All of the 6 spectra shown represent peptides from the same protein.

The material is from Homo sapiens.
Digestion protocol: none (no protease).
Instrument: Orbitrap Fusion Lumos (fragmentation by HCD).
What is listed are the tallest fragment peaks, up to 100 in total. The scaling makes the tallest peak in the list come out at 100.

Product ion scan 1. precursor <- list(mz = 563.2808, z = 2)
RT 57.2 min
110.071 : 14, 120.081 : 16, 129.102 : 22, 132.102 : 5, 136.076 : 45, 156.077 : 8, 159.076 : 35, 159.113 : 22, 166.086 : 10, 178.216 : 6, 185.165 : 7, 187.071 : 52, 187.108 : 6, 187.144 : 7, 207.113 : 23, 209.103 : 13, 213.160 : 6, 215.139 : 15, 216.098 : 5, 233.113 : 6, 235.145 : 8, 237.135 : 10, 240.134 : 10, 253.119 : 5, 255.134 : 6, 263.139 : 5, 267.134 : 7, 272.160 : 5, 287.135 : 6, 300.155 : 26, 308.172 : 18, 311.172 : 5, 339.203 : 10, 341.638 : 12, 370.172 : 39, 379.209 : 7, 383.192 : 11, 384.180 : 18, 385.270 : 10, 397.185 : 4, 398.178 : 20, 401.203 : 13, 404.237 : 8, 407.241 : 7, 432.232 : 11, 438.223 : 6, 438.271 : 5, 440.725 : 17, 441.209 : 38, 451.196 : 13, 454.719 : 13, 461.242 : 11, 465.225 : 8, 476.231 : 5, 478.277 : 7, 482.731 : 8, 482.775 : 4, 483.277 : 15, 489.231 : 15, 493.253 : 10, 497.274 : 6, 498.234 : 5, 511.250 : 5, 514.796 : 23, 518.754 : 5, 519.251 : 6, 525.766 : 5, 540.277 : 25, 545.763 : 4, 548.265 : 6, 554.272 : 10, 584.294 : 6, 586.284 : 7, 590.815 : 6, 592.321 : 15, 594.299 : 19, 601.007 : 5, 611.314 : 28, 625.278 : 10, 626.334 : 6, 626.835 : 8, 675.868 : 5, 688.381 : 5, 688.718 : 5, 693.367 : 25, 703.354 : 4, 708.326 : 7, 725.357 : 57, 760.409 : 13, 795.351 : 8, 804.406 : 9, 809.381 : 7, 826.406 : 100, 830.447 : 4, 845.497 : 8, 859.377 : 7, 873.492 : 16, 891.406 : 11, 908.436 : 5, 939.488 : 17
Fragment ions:
| m/z | ion |
|---|---|
| 110.071 | immonium H |
| 159.076 | a2 |
| 187.071 | b2 |
| 233.113 | y2 |
| 272.160 | a3 |
| 287.135 | internal TNA |
| 300.155 | b3 |
| 308.172 | internal VAH |
| 370.172 | y3 |
| 379.209 | internal AVAH |
| 383.192 | b4-H2O |
| 401.203 | b4 |
| 407.241 | internal VAHV |
| 438.223 | b9-H2O++ |
| 441.209 | y4 |
| 461.242 | y9-H2O++ |
| 540.277 | y5 |
| 554.272 | parent-H2O++ |
| 586.284 | b6 |
| 611.314 | y6 |
| 708.326 | y7-NH3 |
| 725.357 | y7 |
| 809.381 | y8-NH3 |
| 826.406 | y8 |
| 939.488 | y9 |
Best candidate: DALTNAVAHVD
Posterior probability: 0.99

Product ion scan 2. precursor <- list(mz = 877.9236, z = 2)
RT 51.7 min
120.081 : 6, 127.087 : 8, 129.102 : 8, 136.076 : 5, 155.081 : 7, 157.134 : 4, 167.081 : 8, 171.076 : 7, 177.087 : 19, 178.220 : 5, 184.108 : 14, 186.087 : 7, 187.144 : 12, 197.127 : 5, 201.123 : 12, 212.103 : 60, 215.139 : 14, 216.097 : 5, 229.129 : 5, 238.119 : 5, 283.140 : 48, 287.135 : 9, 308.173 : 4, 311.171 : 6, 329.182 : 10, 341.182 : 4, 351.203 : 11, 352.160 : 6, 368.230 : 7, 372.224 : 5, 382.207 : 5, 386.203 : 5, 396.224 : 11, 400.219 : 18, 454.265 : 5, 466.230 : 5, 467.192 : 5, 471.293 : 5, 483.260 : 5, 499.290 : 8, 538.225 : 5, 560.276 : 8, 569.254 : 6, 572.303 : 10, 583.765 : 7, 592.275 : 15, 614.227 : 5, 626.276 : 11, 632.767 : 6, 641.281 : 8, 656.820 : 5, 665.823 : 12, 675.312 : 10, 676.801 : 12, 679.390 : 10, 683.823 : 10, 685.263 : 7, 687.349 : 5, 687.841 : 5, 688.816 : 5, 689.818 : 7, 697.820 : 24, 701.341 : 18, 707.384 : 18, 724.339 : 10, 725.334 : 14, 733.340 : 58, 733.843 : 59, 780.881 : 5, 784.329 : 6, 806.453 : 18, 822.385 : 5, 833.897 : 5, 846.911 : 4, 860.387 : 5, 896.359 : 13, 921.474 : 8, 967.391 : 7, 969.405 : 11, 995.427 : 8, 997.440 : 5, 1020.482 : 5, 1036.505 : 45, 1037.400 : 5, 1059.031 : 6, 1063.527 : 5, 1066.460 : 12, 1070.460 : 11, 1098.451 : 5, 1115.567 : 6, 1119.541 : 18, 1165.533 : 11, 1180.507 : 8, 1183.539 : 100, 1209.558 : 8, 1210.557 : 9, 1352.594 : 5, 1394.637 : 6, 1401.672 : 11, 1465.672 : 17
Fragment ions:
| m/z | ion |
|---|---|
| 177.087 | y2 |
| 184.108 | internal PN-CO |
| 186.087 | internal NA |
| 187.144 | a2 |
| 197.127 | b2-H2O |
| 201.123 | internal LS |
| 212.103 | internal PN |
| 215.139 | b2 |
| 216.097 | internal TN |
| 283.140 | internal PNA |
| 287.135 | internal TNA |
| 308.173 | internal VAH |
| 311.171 | b3-H2O |
| 329.182 | b3 |
| 352.160 | internal HVD |
| 372.224 | a4 |
| 382.207 | b4-H2O |
| 386.203 | internal TNAV |
| 396.224 | internal PNAL |
| 400.219 | b4 |
| 467.192 | internal HVDD |
| 471.293 | a5 |
| 483.260 | internal PNALS |
| 499.290 | b5 |
| 572.303 | y6 |
| 583.765 | b11-NH3++ |
| 592.275 | b11++ |
| 679.390 | a7 |
| 688.816 | b13-H2O++ |
| 697.820 | b13++ |
| 707.384 | b7 |
| 724.339 | b14-H2O++ |
| 733.340 | b14++ |
| 733.843 | b14++ 13C |
| 780.881 | b15-H2O++ |
| 806.453 | b8 |
| 921.474 | b9 |
| 1036.505 | b10 |
| 1119.541 | b11-CH4SO |
| 1165.533 | b11-H2O |
| 1183.539 | b11 |
| 1394.637 | b13 |
| 1401.672 | b14-CH4SO |
| 1465.672 | b14 |
Best candidate: LTNAVAHVDDM[+15.9949]PNALSA
Posterior probability: 0.99

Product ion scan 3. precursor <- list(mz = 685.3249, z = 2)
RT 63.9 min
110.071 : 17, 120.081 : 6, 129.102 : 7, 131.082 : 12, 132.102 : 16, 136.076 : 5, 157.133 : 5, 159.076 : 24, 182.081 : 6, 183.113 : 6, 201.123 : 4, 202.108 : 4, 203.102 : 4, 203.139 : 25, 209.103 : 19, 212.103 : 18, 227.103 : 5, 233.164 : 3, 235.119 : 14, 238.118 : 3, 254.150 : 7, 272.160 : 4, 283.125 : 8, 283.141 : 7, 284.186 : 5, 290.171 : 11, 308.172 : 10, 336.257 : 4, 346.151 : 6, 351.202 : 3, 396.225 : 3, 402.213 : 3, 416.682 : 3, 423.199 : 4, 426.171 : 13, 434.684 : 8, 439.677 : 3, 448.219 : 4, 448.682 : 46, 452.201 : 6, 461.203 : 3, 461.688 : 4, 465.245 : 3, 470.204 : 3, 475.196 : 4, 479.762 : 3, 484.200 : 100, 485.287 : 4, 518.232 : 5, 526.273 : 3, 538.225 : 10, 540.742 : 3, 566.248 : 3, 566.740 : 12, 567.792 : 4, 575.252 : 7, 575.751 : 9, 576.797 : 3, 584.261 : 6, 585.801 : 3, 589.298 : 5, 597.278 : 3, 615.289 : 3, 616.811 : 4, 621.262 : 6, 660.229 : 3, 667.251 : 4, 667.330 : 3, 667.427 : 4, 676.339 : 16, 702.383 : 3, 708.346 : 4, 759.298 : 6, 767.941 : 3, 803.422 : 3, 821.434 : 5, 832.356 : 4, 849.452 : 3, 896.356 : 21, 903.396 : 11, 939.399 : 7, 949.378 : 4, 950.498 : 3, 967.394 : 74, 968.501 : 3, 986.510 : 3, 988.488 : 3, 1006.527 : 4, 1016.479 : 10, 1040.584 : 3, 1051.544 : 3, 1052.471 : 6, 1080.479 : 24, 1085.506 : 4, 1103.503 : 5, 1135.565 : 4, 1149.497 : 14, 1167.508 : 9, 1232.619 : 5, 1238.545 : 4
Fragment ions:
| m/z | ion |
|---|---|
| 110.071 | immonium H |
| 131.082 | internal SA-CO |
| 132.102 | y1 |
| 159.076 | internal SA |
| 183.113 | internal LS-H2O |
| 201.123 | internal LS |
| 203.139 | y2 |
| 209.103 | b2 |
| 212.103 | internal PN |
| 272.160 | y3-H2O |
| 283.141 | internal PNA |
| 290.171 | y3 |
| 308.172 | b3 |
| 396.225 | internal PNAL |
| 423.199 | b4 |
| 439.677 | b8-H2O++ |
| 448.682 | b8++ |
| 475.196 | b9-H2O++ |
| 484.200 | b9++ |
| 538.225 | b5 |
| 540.742 | b10++ |
| 575.252 | b11-H2O++ |
| 575.751 | b11-NH3++ |
| 584.261 | b11++ |
| 621.262 | b6-CH4SO |
| 667.251 | b6-H2O |
| 832.356 | b8-CH4SO |
| 896.356 | b8 |
| 903.396 | b9-CH4SO |
| 939.399 | a9 |
| 949.378 | b9-H2O |
| 967.394 | b9 |
| 1016.479 | b10-CH4SO |
| 1080.479 | b10 |
| 1149.497 | b11-H2O |
| 1167.508 | b11 |
| 1238.545 | b12 |
Best candidate: AHVDDM[+15.9949]PNALSAL
Posterior probability: 0.99
Another precursor seems to contribute: HPEYAKIFTTY (2+), giving y1 182.081, b2 235.119, b8 986.510, y8 1006.527, y9 1135.565, y10 1232.619

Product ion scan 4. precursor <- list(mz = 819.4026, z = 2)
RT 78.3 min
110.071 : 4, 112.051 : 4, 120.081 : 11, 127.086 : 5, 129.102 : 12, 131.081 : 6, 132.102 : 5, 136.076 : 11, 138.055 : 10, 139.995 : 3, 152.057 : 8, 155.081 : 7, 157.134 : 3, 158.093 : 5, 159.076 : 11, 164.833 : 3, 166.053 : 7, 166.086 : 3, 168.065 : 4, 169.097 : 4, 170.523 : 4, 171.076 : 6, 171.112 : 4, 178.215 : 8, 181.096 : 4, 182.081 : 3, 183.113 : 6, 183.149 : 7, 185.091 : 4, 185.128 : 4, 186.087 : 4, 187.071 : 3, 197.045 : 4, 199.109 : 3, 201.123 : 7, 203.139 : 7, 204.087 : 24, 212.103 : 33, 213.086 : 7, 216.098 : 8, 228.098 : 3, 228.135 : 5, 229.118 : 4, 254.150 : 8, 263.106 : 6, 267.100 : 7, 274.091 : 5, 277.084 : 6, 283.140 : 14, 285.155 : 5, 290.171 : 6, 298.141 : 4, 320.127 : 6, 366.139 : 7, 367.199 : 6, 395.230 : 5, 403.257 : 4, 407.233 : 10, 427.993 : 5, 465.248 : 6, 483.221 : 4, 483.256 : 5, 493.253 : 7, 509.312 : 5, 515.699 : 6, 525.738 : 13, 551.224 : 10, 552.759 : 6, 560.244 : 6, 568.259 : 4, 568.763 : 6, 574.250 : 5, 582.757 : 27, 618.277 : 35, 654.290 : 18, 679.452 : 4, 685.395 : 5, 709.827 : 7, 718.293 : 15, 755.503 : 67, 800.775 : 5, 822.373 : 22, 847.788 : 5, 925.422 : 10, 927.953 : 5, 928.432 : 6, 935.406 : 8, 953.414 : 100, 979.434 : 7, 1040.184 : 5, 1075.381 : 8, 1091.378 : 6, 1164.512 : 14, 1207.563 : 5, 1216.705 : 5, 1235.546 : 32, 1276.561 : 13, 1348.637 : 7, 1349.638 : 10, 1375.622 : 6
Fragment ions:
| m/z | ion |
|---|---|
| 110.071 | immonium H |
| 132.102 | y1 |
| 158.093 | a2 |
| 185.128 | y2-H2O |
| 186.087 | b2 |
| 203.139 | y2 |
| 283.140 | internal PNA |
| 285.155 | b3 |
| 290.171 | y3 |
| 403.257 | y4 |
| 483.256 | internal PNALS |
| 493.253 | b5 |
| 525.738 | b10++ |
| 574.250 | b11-NH3++ |
| 582.757 | b11++ |
| 618.277 | b12++ |
| 685.395 | y7 |
| 709.827 | b14-NH3++ |
| 822.373 | b8 |
| 925.422 | a9 |
| 935.406 | b9-H2O |
| 953.414 | b9 |
| 1164.512 | b11 |
| 1235.546 | b12 |
| 1348.637 | b13 |
| 1349.638 | b13 13C |
Best candidate: NAVAHVDDMPNALSAL
Posterior probability: 0.99

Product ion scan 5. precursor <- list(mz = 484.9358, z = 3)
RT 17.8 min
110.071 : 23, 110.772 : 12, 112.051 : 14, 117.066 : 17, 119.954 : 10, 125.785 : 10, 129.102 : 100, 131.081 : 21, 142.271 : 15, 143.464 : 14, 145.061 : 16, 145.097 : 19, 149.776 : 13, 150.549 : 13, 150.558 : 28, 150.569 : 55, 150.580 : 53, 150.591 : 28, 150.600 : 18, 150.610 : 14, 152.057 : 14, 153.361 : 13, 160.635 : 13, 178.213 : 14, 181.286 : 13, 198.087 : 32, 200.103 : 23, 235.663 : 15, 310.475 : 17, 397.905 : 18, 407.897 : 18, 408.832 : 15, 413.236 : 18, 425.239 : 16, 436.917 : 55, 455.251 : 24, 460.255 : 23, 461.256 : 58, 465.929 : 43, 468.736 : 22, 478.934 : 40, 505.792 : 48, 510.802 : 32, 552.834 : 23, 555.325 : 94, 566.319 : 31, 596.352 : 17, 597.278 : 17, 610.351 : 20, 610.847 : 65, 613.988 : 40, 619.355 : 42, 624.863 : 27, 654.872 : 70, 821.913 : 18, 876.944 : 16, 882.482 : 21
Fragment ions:
| m/z | ion |
|---|---|
| 110.071 | immonium H |
| 117.066 | a2 |
| 145.061 | b2 |
| 198.087 | b3-H2O |
| 413.236 | y8++ |
| 436.917 | y13+++ |
| 465.929 | y14+++ |
| 478.934 | parent-H2O+++ |
| 505.792 | y10++ |
| 555.325 | y11++ |
| 610.351 | y12-H2O++ |
| 610.847 | y12-NH3++ |
| 619.355 | y12++ |
| 624.863 | b13++ |
| 654.872 | y13++ |
| 882.482 | y9 |
Best candidate: GSAQVKGHGKKVADA
Posterior probability: 0.99

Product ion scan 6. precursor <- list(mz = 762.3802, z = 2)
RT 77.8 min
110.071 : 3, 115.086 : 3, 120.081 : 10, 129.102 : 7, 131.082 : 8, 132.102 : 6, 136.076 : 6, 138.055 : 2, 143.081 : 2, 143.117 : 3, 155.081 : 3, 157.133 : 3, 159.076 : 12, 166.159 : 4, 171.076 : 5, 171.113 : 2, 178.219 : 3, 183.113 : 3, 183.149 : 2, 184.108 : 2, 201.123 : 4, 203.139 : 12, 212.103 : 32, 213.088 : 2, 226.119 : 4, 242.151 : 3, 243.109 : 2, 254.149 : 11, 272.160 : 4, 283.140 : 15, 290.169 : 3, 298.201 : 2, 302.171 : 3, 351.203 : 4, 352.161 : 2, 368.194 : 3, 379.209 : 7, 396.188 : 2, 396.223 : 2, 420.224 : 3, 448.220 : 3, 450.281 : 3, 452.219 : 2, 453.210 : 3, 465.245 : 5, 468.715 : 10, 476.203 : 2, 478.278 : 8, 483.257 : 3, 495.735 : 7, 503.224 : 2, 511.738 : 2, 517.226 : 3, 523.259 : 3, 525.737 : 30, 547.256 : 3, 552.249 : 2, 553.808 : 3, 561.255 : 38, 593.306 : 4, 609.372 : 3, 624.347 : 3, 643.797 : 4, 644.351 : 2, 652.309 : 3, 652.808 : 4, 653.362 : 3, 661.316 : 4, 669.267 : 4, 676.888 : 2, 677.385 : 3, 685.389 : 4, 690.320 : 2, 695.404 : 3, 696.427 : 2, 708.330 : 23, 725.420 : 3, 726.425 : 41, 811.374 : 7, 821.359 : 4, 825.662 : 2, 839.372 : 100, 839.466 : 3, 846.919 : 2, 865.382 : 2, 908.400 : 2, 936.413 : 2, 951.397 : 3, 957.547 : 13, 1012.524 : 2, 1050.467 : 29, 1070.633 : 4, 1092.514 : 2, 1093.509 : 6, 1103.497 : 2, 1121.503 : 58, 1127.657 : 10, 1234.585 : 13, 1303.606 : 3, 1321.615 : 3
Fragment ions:
| m/z | ion |
|---|---|
| 110.071 | immonium H |
| 131.082 | internal SA-CO |
| 132.102 | y1 |
| 143.117 | a2 |
| 159.076 | internal SA |
| 171.113 | b2 |
| 183.113 | internal LS-H2O |
| 184.108 | internal PN-CO |
| 201.123 | internal LS |
| 203.139 | y2 |
| 212.103 | internal PN |
| 242.151 | b3 |
| 272.160 | y3-H2O |
| 283.140 | internal PNA |
| 290.169 | y3 |
| 352.161 | internal HVD |
| 379.209 | b4 |
| 396.223 | internal PNAL |
| 450.281 | a5 |
| 468.715 | b9++ |
| 478.278 | b5 |
| 483.257 | internal PNALS |
| 517.226 | b10-NH3++ |
| 525.737 | b10++ |
| 552.249 | b11-H2O++ |
| 561.255 | b11++ |
| 593.306 | b6 |
| 652.309 | b13-H2O++ |
| 652.808 | b13-H2O++ 13C |
| 661.316 | b13++ |
| 685.389 | y7 |
| 690.320 | b7-H2O |
| 708.330 | b7 |
| 811.374 | a8 |
| 821.359 | b8-H2O |
| 839.372 | b8 |
| 1050.467 | b10 |
| 1093.509 | a11 |
| 1103.497 | b11-H2O |
| 1121.503 | b11 |
| 1234.585 | b12 |
| 1303.606 | b13-H2O |
| 1321.615 | b13 |
Best candidate: AVAHVDDMPNALSAL
Posterior probability: 0.99

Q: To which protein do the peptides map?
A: Hemoglobin subunit alpha (HBA1, P69905).

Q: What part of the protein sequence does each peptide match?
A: GSAQVKGHGKKVADA (52-66), DALTNAVAHVD (65-75), LTNAVAHVDDMPNALSA (67-83), NAVAHVDDMPNALSAL (69-84), AVAHVDDMPNALSAL (70-84), AHVDDMPNALSAL (72-84).

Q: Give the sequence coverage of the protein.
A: Out of 142 residues, 33; that is 23%.